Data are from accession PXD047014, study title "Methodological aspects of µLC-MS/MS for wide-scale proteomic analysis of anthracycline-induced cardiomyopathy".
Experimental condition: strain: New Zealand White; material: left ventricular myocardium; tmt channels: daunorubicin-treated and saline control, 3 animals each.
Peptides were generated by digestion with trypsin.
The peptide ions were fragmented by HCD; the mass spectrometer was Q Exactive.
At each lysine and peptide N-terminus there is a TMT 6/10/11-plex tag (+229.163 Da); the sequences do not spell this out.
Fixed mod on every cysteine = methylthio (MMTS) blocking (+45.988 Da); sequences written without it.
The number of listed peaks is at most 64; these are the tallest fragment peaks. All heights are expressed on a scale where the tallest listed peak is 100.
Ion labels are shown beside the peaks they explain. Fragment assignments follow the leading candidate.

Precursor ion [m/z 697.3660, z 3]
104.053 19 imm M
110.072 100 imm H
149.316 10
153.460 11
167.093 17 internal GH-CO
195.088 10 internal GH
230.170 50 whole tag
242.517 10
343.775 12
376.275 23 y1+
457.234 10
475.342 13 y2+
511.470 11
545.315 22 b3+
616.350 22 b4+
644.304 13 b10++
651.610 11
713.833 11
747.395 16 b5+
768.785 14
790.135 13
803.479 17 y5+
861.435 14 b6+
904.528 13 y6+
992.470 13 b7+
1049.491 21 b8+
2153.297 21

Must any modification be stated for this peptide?
Nope.

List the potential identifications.
ISDAMNMGHTAEQVK (prob. 99%)

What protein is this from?
Ubiquinone biosynthesis protein (G1THF1), residues 148 to 162.